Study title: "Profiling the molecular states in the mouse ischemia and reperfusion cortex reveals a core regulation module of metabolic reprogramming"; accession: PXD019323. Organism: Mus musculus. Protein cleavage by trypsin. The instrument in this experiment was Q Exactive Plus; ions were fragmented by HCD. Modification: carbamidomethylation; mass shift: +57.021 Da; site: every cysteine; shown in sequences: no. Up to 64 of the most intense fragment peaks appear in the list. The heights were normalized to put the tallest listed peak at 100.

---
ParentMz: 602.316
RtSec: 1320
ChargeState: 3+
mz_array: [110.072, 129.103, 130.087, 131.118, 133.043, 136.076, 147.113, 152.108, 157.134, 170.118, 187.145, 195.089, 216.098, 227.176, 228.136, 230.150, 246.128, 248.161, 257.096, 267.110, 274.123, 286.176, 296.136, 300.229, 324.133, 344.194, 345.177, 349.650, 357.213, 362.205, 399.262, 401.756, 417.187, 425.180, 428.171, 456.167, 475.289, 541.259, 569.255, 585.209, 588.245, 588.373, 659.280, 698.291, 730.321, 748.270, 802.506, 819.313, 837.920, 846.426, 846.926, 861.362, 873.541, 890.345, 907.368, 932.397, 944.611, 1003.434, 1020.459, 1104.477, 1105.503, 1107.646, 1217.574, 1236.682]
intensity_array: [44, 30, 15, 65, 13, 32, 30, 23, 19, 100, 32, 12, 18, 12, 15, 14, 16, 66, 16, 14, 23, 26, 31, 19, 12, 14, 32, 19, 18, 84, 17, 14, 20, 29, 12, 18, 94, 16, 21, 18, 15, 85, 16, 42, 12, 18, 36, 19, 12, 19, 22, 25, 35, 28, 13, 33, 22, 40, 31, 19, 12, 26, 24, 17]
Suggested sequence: LCTGHEYAAK[hydroxyisobutyryl]IINTK
Probability: 0.90
Elemental formula: C79H129N21O25S
Theoretical neutral mass: 1803.9189 Da
Explained intensity: 70%
Bonds covered: 12 of 14
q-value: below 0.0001
From protein: Calcium/calmodulin-dependent protein kinase type II subunit beta (Camk2b, P28652)
Species: Mus musculus
Precursor neutral mass: 1803.926 Da
Stretches of unproven order: T3-H5
Peak assignments: 147.113 y1 | 248.161 y2 | 362.205 y3 | 475.289 y4 | 588.373 y5 | 802.506 y6 | 401.756 y6^2 | 873.541 y7 | 1107.646 y9 | 1236.682 y10 | 846.426 y14^2 | 274.123 b2 | 569.255 b5 | 698.291 b6 | 349.650 b6^2 | 861.362 b7 | 932.397 b8 | 1003.434 b9 | 1217.574 b10 | 129.103 y1-H2O | 130.087 y1-NH3 | 230.150 y2-H2O | 344.194 y3-H2O | 345.177 y3-NH3 | 286.176 y5-NH3^2 | 837.920 y14-NH3^2 | 246.128 a2 | 541.259 a5 | 195.089 GH internal | 216.098 NT internal | 227.176 II internal | 228.136 IN internal | 267.110 HE internal | 296.136 TGH internal | 324.133 GHE internal | 357.213 AAK[hydroxyisobutyryl] internal | 399.262 AK[hydroxyisobutyryl]I internal | 425.180 TGHE internal | 456.167 CTGH internal | 110.072 imm(H) | 133.043 imm(C(cam)) | 136.076 imm(Y) | 846.926 y14^2 13C